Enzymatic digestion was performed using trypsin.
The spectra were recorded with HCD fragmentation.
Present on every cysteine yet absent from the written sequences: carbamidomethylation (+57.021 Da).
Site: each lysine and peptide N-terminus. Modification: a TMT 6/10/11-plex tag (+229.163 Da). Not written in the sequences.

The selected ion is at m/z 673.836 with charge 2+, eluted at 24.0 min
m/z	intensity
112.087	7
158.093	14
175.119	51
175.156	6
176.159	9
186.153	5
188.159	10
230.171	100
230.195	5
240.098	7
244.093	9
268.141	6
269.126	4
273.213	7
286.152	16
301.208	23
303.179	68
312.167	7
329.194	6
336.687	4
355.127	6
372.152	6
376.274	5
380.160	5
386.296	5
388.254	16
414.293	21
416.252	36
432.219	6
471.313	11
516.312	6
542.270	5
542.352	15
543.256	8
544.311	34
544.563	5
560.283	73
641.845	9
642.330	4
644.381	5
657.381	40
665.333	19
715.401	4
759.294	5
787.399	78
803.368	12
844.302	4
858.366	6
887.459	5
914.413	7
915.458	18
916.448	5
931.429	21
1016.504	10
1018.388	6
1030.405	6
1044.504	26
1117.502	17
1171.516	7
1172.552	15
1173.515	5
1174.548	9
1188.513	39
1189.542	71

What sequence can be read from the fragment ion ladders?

The precursor sits at m/z 673.836 with charge 2+, so the neutral mass is 1345.657 Da.

Here is the y series, read from the C-terminus and starting from water plus a proton (19.018):
y1 175.119: +156.101 = R
y2 303.179: +128.060 = Q
y3 432.219: +129.040 = E
y4 560.283: +128.064 = Q
y6 803.368: +243.085 = a gap that fits D + Q, or E + N, or G + W (order open)
y7 931.429: +128.061 = Q
Going from the last y ion to the whole peptide (MH+): 415.24 = W with the terminal +229.16

The b ladder begins at 1.007 (a proton) and is read from the N-terminus:
b1 416.252: +415.245 = W with the terminal +229.16
b2 544.311: +128.059 = Q
b4 787.399: +243.088 = a gap that fits D + Q, or E + N, or G + W (order open)
b5 915.458: +128.059 = Q
b6 1044.504: +129.046 = E
b7 1172.552: +128.048 = Q
(MH+ - H2O) less the final b ion: 156.10 = R

From these steps alone: WQ[243.088 Da]QEQR.

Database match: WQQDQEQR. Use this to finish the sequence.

- QD: calculated 243.086, observed 243.088
Peptide mass: 1345.658 Da (calculated).

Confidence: high, 99%
Interpreted peaks:
- imm(R-NH3), 112.087
- y1-NH3+, 158.093
- y1+, 175.119
- whole tag, 230.171
- QD internal, 244.093
- y2-NH3+, 286.152
- y2+, 303.179
- QQD internal, 372.152
- a1+, 388.254
- b1+, 416.252
- y3+, 432.219
- a2+, 516.312
- y4-H2O+, 542.270
- y4-NH3+, 543.256
- b2+, 544.311
- y4+, 560.283
- a3+, 644.381
- precursor-NH3++, 665.333
- b4+, 787.399
- y6+, 803.368
- a5+, 887.459
- b5+, 915.458
- y7+, 931.429
- a6+, 1016.504
- b6+, 1044.504
- b7+, 1172.552